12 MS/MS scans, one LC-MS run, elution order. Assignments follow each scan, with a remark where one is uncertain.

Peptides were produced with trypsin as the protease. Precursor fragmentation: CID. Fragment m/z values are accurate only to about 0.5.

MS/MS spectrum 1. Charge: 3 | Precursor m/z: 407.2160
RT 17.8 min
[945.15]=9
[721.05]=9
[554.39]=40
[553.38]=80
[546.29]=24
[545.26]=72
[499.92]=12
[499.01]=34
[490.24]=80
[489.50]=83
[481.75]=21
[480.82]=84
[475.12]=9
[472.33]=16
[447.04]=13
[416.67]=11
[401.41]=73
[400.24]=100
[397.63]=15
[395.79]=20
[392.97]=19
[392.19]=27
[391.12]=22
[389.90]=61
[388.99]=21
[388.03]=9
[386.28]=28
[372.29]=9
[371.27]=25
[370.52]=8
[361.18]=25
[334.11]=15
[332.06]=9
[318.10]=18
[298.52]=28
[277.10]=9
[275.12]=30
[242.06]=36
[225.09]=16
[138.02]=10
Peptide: LQEQPAYDKK
ID confidence: secure, 98%
Theoretical neutral mass: 1218.6245 Da
Annotation: 138.02 -> y2++, 225.09 -> b2-NH3, 242.06 -> b2, 275.12 -> y2, 277.10 -> y4++, 298.52 -> b5++, 334.11 -> b6++, 361.18 -> y6++, 371.27 -> b3, 372.29 -> b3 isotope, 389.90 -> y3, 489.50 -> y8++, 499.01 -> b4, 499.92 -> b4 isotope, 553.38 -> y4, 554.39 -> y4 isotope

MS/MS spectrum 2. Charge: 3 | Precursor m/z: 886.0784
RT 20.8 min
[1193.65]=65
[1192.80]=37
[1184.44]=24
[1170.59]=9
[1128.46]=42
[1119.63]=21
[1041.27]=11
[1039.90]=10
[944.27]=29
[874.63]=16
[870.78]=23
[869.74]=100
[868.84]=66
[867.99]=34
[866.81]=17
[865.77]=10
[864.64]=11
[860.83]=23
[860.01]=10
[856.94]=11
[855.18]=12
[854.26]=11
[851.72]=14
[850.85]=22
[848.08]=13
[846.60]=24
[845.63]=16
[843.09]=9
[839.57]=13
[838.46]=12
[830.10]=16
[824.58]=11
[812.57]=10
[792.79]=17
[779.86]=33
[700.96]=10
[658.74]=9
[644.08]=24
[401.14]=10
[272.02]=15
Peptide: KPAAETGAQADQSSNQQNGETAAEPR
ID confidence: probable, 90%
Theoretical neutral mass: 2655.2121 Da
Annotation: 272.02 -> y2, 401.14 -> y3, 644.08 -> y6, 700.96 -> y13++, 792.79 -> b16++, 830.10 -> y8, 854.26 -> b9, 856.94 -> b17++, 866.81 -> y16++, 944.27 -> y9, 1128.46 -> b23++, 1192.80 -> b24++

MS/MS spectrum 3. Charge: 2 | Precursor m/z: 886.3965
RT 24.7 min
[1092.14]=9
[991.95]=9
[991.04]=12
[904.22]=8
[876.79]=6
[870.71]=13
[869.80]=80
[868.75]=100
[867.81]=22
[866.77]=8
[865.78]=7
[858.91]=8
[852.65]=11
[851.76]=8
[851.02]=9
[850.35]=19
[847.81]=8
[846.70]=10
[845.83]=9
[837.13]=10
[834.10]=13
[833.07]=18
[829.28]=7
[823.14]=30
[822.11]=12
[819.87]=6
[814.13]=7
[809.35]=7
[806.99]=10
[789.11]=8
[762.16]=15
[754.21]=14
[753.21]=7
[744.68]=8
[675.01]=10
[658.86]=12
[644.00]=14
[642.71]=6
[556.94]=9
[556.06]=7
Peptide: STSESTSTSAASEVDGGAK
ID confidence: probable, 90%
Theoretical neutral mass: 1770.7755 Da
Annotation: 675.01 -> y7, 753.21 -> a8, 762.16 -> y8, 833.07 -> y9, 904.22 -> y10, 991.04 -> y11, 991.95 -> y11 isotope, 1092.14 -> y12

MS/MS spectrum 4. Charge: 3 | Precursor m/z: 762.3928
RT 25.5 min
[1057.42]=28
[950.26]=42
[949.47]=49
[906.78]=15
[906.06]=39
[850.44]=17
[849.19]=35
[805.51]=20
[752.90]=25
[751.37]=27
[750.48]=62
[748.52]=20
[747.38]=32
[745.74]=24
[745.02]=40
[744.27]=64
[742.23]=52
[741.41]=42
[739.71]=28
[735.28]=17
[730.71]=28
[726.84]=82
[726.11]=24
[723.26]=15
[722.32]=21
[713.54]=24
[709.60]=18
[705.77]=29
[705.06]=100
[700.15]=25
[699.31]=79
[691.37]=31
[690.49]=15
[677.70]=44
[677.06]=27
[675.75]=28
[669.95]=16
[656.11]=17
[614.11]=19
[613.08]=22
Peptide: TASQSNSQQGAANANATVKPALR
ID confidence: probable, 90%
Theoretical neutral mass: 2284.1520 Da
Annotation: 677.70 -> y14++, 741.41 -> y15++, 805.51 -> y16++, 849.19 -> y17++, 906.06 -> y18++, 949.47 -> y19++, 1057.42 -> y21++

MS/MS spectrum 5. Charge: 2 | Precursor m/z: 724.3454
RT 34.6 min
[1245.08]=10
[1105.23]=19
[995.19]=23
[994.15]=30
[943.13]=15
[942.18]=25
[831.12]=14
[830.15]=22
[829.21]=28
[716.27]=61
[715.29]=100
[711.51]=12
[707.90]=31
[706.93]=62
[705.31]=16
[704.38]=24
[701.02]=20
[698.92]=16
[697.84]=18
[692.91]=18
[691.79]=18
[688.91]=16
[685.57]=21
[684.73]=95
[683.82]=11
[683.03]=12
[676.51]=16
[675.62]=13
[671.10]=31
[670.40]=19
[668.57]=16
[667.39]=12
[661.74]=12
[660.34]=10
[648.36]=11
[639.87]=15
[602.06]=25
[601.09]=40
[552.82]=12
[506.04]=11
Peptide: SPSAYLNNPAEER
ID confidence: probable, 90%
Theoretical neutral mass: 1446.6739 Da
Annotation: 506.04 -> b5, 601.09 -> y5, 829.21 -> y7, 942.18 -> y8, 943.13 -> y8 isotope, 1105.23 -> y9

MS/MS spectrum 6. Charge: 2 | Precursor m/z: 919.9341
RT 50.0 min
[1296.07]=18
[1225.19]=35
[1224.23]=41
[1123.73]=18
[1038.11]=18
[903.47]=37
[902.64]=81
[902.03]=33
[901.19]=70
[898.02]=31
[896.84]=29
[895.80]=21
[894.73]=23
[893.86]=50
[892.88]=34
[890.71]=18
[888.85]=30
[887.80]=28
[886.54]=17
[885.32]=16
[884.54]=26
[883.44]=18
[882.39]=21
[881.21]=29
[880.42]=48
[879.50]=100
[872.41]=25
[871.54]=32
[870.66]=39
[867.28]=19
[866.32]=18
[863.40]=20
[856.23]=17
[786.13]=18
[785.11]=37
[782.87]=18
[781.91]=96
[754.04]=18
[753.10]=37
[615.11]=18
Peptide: IYGPIAGEDYDDNQLR
ID confidence: probable, 90%
Theoretical neutral mass: 1837.8483 Da
Annotation: 615.11 -> b6, 781.91 -> y14++, 863.40 -> y15++, 1224.23 -> y10, 1225.19 -> y10 isotope

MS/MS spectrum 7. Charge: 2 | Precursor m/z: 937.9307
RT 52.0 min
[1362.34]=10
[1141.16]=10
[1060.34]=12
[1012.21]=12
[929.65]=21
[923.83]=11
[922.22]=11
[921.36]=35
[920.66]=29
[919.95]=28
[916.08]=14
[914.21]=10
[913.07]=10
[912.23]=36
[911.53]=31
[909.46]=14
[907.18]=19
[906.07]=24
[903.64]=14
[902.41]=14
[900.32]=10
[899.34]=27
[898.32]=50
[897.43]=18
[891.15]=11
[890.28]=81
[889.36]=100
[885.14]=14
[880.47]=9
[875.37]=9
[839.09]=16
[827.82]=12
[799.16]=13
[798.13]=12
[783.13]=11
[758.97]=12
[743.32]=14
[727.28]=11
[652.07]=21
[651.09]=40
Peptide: VVSIDGYEDVM(ox)PYSER
ID confidence: probable, 90%
Theoretical neutral mass: 1873.8404 Da
Annotation: 651.09 -> y5, 652.07 -> y5 isotope, 798.13 -> y6, 897.43 -> y7, 1012.21 -> y8, 1141.16 -> y9

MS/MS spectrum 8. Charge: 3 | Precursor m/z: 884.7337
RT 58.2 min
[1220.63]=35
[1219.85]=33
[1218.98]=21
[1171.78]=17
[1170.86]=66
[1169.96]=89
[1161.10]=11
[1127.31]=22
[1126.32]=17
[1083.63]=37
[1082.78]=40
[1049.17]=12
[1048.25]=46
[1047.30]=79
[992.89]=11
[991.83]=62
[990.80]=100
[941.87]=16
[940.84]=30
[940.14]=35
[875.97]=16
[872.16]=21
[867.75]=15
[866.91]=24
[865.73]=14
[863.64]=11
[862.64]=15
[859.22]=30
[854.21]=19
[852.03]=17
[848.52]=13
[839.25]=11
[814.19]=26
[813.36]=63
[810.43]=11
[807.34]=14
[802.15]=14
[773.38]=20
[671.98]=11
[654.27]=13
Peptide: TLVSSAITNQETC(cam)LDGFSHDDADR
ID confidence: probable, 90%
Theoretical neutral mass: 2651.1769 Da
Annotation: 773.38 -> b8, 813.36 -> y22+++, 940.14 -> y16++, 990.80 -> y17++, 1047.30 -> y18++, 1082.78 -> y19++, 1169.96 -> y21++, 1219.85 -> y22++

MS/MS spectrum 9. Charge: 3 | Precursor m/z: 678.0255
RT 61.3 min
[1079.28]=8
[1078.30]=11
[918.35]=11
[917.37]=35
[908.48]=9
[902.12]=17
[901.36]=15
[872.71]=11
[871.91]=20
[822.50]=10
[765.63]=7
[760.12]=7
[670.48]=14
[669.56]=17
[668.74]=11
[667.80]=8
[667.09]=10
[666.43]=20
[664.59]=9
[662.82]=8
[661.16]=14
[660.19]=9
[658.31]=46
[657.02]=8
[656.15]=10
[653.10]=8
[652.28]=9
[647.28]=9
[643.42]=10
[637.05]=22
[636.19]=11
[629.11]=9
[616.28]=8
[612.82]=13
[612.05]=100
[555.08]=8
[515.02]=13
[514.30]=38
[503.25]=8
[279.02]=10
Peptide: IVGTFLESGTPEENNLIAK
ID confidence: uncertain, 60%
Annotation: 503.25 -> b10++, 514.30 -> y9++, 616.28 -> b12++, 637.05 -> y12++, 822.50 -> y15-H2O++

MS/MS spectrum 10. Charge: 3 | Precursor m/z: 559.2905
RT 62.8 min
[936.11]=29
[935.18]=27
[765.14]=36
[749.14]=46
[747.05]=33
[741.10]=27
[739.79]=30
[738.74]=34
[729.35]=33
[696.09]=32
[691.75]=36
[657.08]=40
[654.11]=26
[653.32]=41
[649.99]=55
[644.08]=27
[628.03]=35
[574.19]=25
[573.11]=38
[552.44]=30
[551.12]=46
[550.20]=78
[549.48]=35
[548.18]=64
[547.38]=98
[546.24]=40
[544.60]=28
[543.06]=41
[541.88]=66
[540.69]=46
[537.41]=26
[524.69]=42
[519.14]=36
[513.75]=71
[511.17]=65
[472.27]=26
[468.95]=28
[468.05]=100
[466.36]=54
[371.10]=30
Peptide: EIQEQIGEVNEIFK
ID confidence: probable, 90%
Theoretical neutral mass: 1674.8465 Da
Annotation: 371.10 -> b3 or b6++, 468.05 -> y8++, 513.75 -> b9++, 524.69 -> y9++, 628.03 -> b5, 644.08 -> y11-H2O++, 649.99 -> y5, 653.32 -> y11++, 691.75 -> b12++, 741.10 -> b6, 749.14 -> y6, 765.14 -> b13++, 935.18 -> y8

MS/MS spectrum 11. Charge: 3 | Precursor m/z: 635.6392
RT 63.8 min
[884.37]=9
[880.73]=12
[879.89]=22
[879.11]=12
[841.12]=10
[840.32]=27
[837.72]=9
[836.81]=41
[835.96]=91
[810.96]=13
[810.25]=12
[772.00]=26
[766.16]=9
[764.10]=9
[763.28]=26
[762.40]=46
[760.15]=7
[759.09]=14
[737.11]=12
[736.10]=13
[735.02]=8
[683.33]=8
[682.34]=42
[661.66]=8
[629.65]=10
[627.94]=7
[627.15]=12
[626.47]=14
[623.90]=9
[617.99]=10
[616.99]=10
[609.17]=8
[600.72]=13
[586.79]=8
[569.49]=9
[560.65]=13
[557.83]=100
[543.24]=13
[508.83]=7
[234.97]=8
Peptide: FSFC(cam)YDALHGVAGVYAK
ID confidence: secure, 99%
Theoretical neutral mass: 1903.8927 Da
Annotation: 234.97 -> b2, 508.83 -> y14+++, 543.24 -> y11++, 557.83 -> y15+++, 586.79 -> y16+++, 600.72 -> y12++, 629.65 -> p-H2O+++, 682.34 -> y13++, 762.40 -> y14++, 835.96 -> y15++, 879.89 -> b16++ or y16++

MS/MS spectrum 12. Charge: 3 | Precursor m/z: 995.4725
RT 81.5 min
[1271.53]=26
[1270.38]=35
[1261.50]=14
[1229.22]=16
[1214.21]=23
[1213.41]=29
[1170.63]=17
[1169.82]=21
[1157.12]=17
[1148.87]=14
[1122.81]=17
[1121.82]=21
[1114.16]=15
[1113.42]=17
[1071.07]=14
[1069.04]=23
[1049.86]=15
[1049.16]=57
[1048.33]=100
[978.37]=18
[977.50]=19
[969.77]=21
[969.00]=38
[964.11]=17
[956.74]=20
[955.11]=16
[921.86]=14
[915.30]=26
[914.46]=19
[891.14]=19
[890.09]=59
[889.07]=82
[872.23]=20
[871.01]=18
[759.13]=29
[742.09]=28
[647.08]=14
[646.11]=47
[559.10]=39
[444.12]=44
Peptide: TASGEPGAAFPGNPFDFSAM(ox)SGLLSDPSIK
ID confidence: probable, 90%
Theoretical neutral mass: 2983.3910 Da
Annotation: 444.12 -> y4, 559.10 -> y5, 646.11 -> y6, 647.08 -> y6 isotope, 742.09 -> b9, 759.13 -> y7, 872.23 -> y8, 889.07 -> b10, 890.09 -> b10 isotope, 914.46 -> y17++, 1048.33 -> y20++, 1121.82 -> y21++, 1157.12 -> b13 or y22++, 1169.82 -> b24++, 1213.41 -> b25++, 1270.38 -> y25++